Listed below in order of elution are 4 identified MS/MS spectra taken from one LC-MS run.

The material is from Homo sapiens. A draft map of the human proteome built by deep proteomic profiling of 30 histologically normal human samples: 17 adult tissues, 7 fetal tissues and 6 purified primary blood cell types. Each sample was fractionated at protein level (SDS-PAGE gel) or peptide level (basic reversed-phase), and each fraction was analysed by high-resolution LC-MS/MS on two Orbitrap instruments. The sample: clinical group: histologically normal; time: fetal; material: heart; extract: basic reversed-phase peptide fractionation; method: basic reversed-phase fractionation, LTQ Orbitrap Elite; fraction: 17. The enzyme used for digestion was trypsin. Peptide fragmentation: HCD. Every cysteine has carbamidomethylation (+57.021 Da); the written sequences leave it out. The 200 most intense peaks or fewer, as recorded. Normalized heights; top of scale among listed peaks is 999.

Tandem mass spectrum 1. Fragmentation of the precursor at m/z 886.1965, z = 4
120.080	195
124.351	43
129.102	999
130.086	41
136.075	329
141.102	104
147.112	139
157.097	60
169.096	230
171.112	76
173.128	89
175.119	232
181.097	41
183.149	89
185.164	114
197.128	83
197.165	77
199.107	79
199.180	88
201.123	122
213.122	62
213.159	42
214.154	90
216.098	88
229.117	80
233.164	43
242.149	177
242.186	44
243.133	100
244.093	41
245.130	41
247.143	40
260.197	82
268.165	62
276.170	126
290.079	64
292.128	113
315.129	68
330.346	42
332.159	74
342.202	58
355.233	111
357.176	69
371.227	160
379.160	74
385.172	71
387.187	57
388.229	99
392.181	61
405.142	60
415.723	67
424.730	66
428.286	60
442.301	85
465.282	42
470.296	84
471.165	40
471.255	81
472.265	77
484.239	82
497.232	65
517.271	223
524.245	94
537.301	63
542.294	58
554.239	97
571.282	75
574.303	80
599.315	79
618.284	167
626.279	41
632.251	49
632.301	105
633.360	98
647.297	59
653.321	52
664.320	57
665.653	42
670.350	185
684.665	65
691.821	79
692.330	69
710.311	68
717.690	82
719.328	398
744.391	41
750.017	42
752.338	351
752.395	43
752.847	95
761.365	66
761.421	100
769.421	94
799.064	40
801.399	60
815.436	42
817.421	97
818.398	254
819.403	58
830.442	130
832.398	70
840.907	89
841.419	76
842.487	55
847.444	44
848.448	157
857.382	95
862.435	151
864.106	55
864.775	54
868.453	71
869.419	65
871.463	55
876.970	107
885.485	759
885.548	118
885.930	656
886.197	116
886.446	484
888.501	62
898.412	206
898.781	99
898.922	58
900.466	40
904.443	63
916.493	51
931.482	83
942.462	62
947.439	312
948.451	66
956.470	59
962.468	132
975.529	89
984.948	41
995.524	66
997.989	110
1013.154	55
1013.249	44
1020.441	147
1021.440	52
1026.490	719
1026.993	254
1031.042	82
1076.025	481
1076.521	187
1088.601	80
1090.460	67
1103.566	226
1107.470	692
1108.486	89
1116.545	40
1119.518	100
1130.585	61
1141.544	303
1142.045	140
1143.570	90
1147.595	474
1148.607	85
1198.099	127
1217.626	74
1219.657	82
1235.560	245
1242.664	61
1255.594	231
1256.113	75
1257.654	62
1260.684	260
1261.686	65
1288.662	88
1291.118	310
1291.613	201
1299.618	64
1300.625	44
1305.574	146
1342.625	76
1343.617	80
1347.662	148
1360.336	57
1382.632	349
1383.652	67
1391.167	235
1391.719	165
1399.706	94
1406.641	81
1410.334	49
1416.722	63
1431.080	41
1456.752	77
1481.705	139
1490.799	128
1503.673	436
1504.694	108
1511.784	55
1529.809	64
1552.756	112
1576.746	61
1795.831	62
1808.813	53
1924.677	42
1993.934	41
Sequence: KLEVYQSIADLMVGAKDQAVFKCEVSDENVR
Estimated probability: 0.99
Peak labels: y1 (175.12) | y3 (388.23) | y4 (517.27) | y5 (632.30) | y6 (719.33) | y7 (818.40) | y8 (947.44) | y9 (1107.47) | y9++ (554.24) | y10 (1235.56) | y10++ (618.28) | y11 (1382.63) | y11++ (691.82) | y12 (1481.71) | y13 (1552.76) | y14++ (840.91) | y15 (1795.83) | y15++ (898.41) | y16++ (962.47) | y17++ (997.99) | y17+++ (665.65) | y18++ (1026.49) | y18+++ (684.67) | y19++ (1076.03) | y19+++ (717.69) | y20++ (1141.54) | y20+++ (761.37) | y21++ (1198.10) | y21+++ (799.06) | y22++ (1255.59) | y23++ (1291.12) | y24++ (1347.66) | y24+++ (898.78) | y25++ (1391.17) | b2 (242.19) | b3 (371.23) | b4 (470.30) | b5 (633.36) | b6 (761.42) | b7 (848.45) | b7++ (424.73) | b10 (1147.60) | b10++ (574.30) | b11 (1260.68) | b12 (1391.72) | b13 (1490.80) | b17++ (931.48) | b18++ (995.52) | b19++ (1031.04) | y9-NH3 (1090.46) | y14-NH3++ (832.40) | b6-NH3 (744.39) | b7-H2O (830.44) | b7-H2O++ (415.72) | b8-H2O++ (472.27) | b10-NH3 (1130.59) | b11-H2O (1242.66) | b14-H2O (1529.81) | a4 (442.30) | parent++++ (886.20) | int VG-CO (129.10) | int VG (157.10) | int AV (171.11) | int SI-CO (173.13) | int SI (201.12) | int QS (216.10) | int EV (229.12) | int LE (243.13) | int DQ (244.09) | int LM (245.13) | int VF (247.14) | int FK (276.17) | int CE (290.08) | int YQ (292.13) | int DQA (315.13) | int LEV (342.20) | int YQS (379.16) | int SIAD (387.19) | int EVY (392.18) | imm(F) (120.08) | imm(Y) (136.08) | y7 isotope (819.40) | y15++ isotope (898.92) | y18++ isotope (1026.99) | y19++ isotope (1076.52) | y20++ isotope (1142.05) | b10 isotope (1148.61) | b11 isotope (1261.69) | y23++ isotope (1291.61)

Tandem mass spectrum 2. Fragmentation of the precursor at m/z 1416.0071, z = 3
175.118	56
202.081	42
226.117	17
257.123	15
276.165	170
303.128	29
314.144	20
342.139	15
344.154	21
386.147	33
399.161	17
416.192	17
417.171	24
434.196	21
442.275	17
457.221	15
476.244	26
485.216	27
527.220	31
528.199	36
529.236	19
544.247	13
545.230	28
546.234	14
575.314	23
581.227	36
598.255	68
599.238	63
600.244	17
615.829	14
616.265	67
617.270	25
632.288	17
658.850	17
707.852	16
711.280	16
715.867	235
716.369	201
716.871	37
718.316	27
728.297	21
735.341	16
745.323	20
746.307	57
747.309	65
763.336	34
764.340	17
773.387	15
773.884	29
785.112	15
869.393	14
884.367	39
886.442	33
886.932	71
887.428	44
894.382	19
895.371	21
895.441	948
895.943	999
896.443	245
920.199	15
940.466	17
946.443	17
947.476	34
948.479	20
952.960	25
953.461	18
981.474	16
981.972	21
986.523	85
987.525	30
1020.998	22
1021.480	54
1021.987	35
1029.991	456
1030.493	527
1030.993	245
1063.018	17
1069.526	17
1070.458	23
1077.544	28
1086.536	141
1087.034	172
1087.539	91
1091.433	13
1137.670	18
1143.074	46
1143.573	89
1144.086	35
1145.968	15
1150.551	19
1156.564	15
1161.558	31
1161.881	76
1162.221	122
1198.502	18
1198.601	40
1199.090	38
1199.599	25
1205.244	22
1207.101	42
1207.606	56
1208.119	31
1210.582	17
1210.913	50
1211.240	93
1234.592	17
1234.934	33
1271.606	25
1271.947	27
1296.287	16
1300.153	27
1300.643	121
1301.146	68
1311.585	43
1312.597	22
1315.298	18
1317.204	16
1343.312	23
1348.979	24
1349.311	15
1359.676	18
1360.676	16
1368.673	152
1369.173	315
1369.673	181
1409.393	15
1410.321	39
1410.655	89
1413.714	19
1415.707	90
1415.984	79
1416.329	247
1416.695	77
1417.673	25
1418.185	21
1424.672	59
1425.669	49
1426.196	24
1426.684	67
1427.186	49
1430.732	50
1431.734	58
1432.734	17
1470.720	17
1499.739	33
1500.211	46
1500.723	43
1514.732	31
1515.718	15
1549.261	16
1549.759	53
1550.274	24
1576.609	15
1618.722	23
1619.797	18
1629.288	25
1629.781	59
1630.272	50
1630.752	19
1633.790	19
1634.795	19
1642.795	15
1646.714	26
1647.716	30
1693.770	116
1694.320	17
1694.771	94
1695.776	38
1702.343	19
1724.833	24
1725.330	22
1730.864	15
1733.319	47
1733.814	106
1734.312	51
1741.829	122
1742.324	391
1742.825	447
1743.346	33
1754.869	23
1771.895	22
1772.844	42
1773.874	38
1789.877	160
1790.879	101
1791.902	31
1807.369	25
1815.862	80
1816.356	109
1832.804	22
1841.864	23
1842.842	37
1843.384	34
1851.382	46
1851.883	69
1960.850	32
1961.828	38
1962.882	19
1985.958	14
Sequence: SNTGGQAFPQCVFDHWQ(+0.98)ILPGDPFDNSSRPSQVVAETR
Estimated probability: 0.99
Peak labels: y1 (175.12) | y2 (276.17) | y4 (476.24) | y5 (575.31) | y9 (986.52) | y12++ (658.85) | y13 (1430.73) | y13++ (715.87) | y14++ (773.39) | y16 (1789.88) | y16++ (895.44) | y17++ (952.96) | y18++ (981.47) | y19++ (1029.99) | y20++ (1086.54) | y21++ (1143.07) | y23++ (1300.64) | y24++ (1369.17) | y25++ (1426.68) | y26++ (1500.21) | y27++ (1549.76) | y28++ (1629.78) | y29++ (1693.77) | y30++ (1742.32) | y31++ (1815.86) | y32++ (1851.38) | b2 (202.08) | b3 (303.13) | b5 (417.17) | b6 (545.23) | b7 (616.27) | b8 (763.34) | b15 (1646.71) | b16 (1832.80) | b17 (1961.83) | b29++ (1630.75) | y13-NH3 (1413.71) | y16-H2O (1771.90) | y16-NH3 (1772.84) | y16-H2O++ (886.44) | y16-NH3++ (886.93) | y19-H2O++ (1021.00) | y19-NH3++ (1021.48) | y20-H2O++ (1077.54) | y22-H2O++ (1198.60) | y25-H2O++ (1417.67) | y30-H2O++ (1733.32) | y31-NH3++ (1807.37) | y32-NH3++ (1842.84) | b4-H2O (342.14) | b5-H2O (399.16) | b6-H2O (527.22) | b6-NH3 (528.20) | b7-H2O (598.26) | b7-NH3 (599.24) | b8-H2O (745.32) | b8-NH3 (746.31) | a8 (735.34) | parent-NH3+++ (1410.32) | parent+++ (1415.98) | int PQ (226.12) | int GQA (257.12) | int GGQA (314.14) | int TGGQ (344.15) | int PQC (386.15) | int PQCV (485.22) | int PQCVF (632.29) | int PQCVFD (747.31) | b6 isotope (546.23) | b7-NH3 isotope (600.24) | b7 isotope (617.27) | y13++ isotope (716.37) | y13++ 2nd isotope (716.87) | b8 isotope (764.34) | y14++ isotope (773.88) | y16-NH3++ isotope (887.43) | y16++ isotope (895.94) | y16++ 2nd isotope (896.44) | y17++ isotope (953.46) | y18++ isotope (981.97) | y9 isotope (987.53) | y19-NH3++ isotope (1021.99) | y19++ isotope (1030.49) | y19++ 2nd isotope (1030.99) | y20++ isotope (1087.03) | y20++ 2nd isotope (1087.54) | y21++ isotope (1143.57) | y23++ isotope (1301.15) | y24++ isotope (1369.67) | parent-NH3+++ isotope (1410.66) | parent+++ isotope (1416.33) | y25-H2O++ isotope (1418.19) | y25++ isotope (1427.19) | y13 isotope (1431.73) | y13 2nd isotope (1432.73) | y26++ isotope (1500.72) | y28++ isotope (1630.27) | b15 isotope (1647.72) | y30-H2O++ isotope (1733.81) | y30-H2O++ 2nd isotope (1734.31) | y30++ isotope (1742.83) | y16 isotope (1790.88) | y31++ isotope (1816.36) | y32++ isotope (1851.88)

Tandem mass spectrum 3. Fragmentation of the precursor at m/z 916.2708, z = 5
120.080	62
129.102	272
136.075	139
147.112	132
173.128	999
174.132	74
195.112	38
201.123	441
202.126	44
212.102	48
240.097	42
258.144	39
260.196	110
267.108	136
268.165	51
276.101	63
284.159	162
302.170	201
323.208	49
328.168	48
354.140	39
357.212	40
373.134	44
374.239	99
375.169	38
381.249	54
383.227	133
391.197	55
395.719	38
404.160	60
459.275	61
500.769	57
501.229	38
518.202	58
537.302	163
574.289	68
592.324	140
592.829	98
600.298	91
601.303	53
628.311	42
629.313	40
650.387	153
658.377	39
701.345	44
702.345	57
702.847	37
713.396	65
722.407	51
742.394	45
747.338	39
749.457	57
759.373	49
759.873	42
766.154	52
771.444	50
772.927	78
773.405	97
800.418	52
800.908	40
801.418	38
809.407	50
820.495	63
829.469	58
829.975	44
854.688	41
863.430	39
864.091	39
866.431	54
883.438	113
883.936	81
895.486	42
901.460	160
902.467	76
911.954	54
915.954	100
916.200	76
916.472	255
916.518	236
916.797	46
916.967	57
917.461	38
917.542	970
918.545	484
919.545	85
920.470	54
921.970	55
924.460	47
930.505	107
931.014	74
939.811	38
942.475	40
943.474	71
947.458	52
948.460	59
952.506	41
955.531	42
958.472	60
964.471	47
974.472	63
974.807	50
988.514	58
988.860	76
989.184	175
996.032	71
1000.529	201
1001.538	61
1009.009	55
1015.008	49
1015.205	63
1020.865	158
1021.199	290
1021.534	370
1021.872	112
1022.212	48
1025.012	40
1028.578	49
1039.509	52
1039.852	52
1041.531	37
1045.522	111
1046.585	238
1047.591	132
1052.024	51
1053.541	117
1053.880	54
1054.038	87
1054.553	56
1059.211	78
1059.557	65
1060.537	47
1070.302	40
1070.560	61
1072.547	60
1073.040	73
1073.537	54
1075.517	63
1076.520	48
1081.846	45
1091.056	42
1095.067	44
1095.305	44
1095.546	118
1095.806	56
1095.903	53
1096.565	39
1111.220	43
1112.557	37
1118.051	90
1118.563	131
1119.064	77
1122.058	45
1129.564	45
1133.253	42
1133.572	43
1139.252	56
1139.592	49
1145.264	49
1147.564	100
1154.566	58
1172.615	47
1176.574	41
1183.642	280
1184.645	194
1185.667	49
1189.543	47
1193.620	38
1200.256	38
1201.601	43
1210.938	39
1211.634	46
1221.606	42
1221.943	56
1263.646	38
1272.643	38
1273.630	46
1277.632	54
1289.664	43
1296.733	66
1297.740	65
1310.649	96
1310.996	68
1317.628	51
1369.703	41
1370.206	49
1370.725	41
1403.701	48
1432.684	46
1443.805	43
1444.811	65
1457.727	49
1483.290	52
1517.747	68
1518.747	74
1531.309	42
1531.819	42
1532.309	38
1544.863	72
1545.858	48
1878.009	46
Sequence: TVTVKEDQVM(+15.99)QQNPPKFDKIEDMAMLTFLHEPAVLYNLK
Estimated probability: 0.99
Peak labels: y1 (147.11) | y2 (260.20) | y3 (374.24) | y4 (537.30) | y5 (650.39) | y6 (749.46) | y7 (820.50) | y8++ (459.28) | y9 (1046.59) | y10 (1183.64) | y10++ (592.32) | y11 (1296.73) | y12 (1443.81) | y12++ (722.41) | y13 (1544.86) | y13++ (772.93) | y14++ (829.47) | y16++ (930.51) | y17++ (996.03) | y18++ (1053.54) | y19++ (1118.05) | y23++ (1369.70) | y25+++ (988.51) | y26+++ (1020.87) | b2 (201.12) | b3 (302.17) | b6 (658.38) | b7 (773.41) | b8 (901.46) | b9 (1000.53) | b9++ (500.77) | b10 (1147.56) | b10++ (574.29) | b12 (1403.70) | b12++ (702.35) | b13 (1517.75) | b13++ (759.37) | b16++ (920.47) | b18+++ (701.35) | b27+++ (1045.52) | y1-H2O (129.10) | y3-NH3 (357.21) | y9-H2O (1028.58) | y12-H2O++ (713.40) | b3-H2O (284.16) | b4-H2O (383.23) | b8-H2O (883.44) | b10-H2O (1129.56) | b16-NH3++ (911.95) | a2 (173.13) | int PP (195.11) | int NP (212.10) | int KE (258.14) | int HE (267.11) | int PAV (268.17) | int M(+15.99)Q (276.10) | int PPK (323.21) | int EDQ (373.13) | int QVM(+15.99) (375.17) | int PAVL (381.25) | int KFD (391.20) | int M(+15.99)QQ (404.16) | int KEDQ (501.23) | int M(+15.99)QQN (518.20) | imm(F) (120.08) | imm(Y) (136.08) | a2 isotope (174.13) | b2 isotope (202.13) | y10++ isotope (592.83) | b12++ isotope (702.85) | b13++ isotope (759.87) | y14++ isotope (829.98) | b8 isotope (902.47) | y16++ isotope (931.01) | b9 isotope (1001.54) | y26+++ isotope (1021.20) | y26+++ 2nd isotope (1021.53) | y26+++ 3rd isotope (1021.87) | y9 isotope (1047.59) | y18++ isotope (1054.04) | y10 isotope (1184.65) | y11 isotope (1297.74) | y23++ isotope (1370.21) | y12 isotope (1444.81) | b13 isotope (1518.75) | y13 isotope (1545.86)

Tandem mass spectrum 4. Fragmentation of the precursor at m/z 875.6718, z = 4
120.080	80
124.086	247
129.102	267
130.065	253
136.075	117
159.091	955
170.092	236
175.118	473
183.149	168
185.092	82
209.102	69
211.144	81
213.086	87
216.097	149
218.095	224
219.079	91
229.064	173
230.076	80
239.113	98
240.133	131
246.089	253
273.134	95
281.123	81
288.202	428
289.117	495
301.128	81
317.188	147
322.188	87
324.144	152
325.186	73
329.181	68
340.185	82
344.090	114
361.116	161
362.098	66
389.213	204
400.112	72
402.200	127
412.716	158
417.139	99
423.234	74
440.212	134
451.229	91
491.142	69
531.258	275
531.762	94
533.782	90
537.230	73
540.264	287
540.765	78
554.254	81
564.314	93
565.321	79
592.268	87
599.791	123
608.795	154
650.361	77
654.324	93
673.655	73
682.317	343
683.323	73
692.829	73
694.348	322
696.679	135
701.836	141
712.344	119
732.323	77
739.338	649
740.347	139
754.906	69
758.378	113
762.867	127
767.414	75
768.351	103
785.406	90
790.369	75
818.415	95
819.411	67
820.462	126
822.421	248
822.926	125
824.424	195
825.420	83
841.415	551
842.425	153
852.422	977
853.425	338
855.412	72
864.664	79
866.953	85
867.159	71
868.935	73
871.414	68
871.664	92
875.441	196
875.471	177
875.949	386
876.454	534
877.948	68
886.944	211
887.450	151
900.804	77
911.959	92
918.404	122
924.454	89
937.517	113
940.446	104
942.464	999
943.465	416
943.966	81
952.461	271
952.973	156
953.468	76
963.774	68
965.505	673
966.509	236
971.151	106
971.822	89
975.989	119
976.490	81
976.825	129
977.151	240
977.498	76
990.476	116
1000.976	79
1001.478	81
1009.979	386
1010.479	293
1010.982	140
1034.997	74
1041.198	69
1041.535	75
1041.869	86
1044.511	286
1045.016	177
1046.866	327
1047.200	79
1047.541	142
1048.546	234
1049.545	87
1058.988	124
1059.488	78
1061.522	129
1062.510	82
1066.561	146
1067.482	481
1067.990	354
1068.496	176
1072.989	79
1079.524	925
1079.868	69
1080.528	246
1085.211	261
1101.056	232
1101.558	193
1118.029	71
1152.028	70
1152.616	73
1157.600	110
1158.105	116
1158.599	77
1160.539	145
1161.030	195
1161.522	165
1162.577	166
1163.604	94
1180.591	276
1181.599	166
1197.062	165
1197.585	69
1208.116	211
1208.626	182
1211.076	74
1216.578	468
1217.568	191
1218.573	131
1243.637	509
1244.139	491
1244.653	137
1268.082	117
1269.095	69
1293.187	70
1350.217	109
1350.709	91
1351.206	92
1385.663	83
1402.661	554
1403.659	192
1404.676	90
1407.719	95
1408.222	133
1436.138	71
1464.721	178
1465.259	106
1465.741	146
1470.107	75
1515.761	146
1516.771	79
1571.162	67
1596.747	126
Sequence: (+42.01)-YPIEHGIITNWDDMEKIWHHTFYNELR
Estimated probability: 0.99
Peak labels: y1 (175.12) | y2 (288.20) | y5 (694.35) | y6 (841.42) | y7 (942.46) | y8 (1079.52) | y8++ (540.26) | y9 (1216.58) | y9++ (608.80) | y10 (1402.66) | y10++ (701.84) | y11 (1515.76) | y11++ (758.38) | y12++ (822.42) | y13++ (886.94) | y14++ (952.46) | y15++ (1009.98) | y15+++ (673.66) | y16++ (1067.48) | y17++ (1160.54) | y19++ (1268.08) | b5 (682.32) | b6 (739.34) | b7 (852.42) | b8 (965.51) | b9 (1066.56) | b9++ (533.78) | b10 (1180.59) | b13 (1596.75) | b19++ (1211.08) | y7-H2O (924.45) | y8-H2O (1061.52) | y8-NH3 (1062.51) | y8-H2O++ (531.26) | y9-H2O++ (599.79) | y10-H2O++ (692.83) | y13-H2O++ (877.95) | y15-H2O++ (1000.98) | y16-NH3++ (1058.99) | y17-NH3++ (1152.03) | b9-H2O (1048.55) | b10-H2O (1162.58) | a5 (654.32) | a7 (824.42) | a8 (937.52) | parent-NH3++++ (871.41) | int PI-CO (183.15) | int PI (211.14) | int TN (216.10) | int HT (239.11) | int NW-CO (273.13) | int NW (301.13) | int WH (324.14) | int ITN (329.18) | int PIE (340.19) | int DDM (362.10) | int WDD (417.14) | int DDME (491.14) | int KIWH (565.32) | imm(F) (120.08) | imm(Y) (136.08) | imm(W) (159.09) | y8-H2O++ isotope (531.76) | y8++ isotope (540.77) | b5 isotope (683.32) | b6 isotope (740.35) | y12++ isotope (822.93) | a7 isotope (825.42) | y6 isotope (842.43) | b7 isotope (853.43) | parent-NH3++++ isotope (871.66) | y13++ isotope (887.45) | y7 isotope (943.47) | b8 isotope (966.51) | y15-H2O++ isotope (1001.48) | y15++ isotope (1010.48) | y15++ 2nd isotope (1010.98) | b9-H2O isotope (1049.55) | y16-NH3++ isotope (1059.49) | y16++ isotope (1067.99) | y16++ 2nd isotope (1068.50) | y8 isotope (1080.53) | b10 isotope (1181.60) | y10 isotope (1403.66) | y11 isotope (1516.77)